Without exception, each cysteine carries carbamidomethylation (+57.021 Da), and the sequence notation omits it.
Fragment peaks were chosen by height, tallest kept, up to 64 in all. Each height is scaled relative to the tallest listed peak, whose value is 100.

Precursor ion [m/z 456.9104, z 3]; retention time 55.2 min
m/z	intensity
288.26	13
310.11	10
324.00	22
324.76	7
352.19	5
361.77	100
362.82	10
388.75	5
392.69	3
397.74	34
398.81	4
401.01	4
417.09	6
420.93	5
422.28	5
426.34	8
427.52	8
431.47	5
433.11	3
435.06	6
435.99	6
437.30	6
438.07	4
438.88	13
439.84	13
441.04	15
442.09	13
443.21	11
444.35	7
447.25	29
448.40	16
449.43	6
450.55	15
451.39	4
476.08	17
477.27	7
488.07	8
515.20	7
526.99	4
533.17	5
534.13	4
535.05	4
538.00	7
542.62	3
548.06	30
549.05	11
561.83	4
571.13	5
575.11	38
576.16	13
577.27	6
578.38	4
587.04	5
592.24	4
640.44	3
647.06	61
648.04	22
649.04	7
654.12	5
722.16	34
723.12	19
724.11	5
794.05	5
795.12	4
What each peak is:
m/z 476.08: y4
m/z 575.11: y5
m/z 288.26: y5²⁺
m/z 722.16: y6
m/z 361.77: y6²⁺
m/z 533.17: y9²⁺
m/z 433.11: b3
m/z 548.06: b4
m/z 647.06: b5
m/z 324.00: b5²⁺
m/z 397.74: b6²⁺
m/z 447.25: b7²⁺
m/z 477.27: y4 13C
m/z 549.05: b4 13C
m/z 576.16: y5 13C
m/z 648.04: b5 13C
m/z 723.12: y6 13C
Sequence: RFEDVFVDTLK, probability 98%
Mods: none | Elemental formula: C63H97N15O19 | Theoretical neutral mass: 1367.7085 Da | Precursor error: +0.6 ppm | Intensity explained: 59% | Bond coverage: 6 of 10 | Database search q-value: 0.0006 | Neutral mass: 1367.709 Da | Residues the ladder does not order: R1-F2, D8-K11

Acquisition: The peptides result from digestion with trypsin. Fragmentation | CID. Low-resolution MS/MS; allow 0.5 m/z on fragment masses.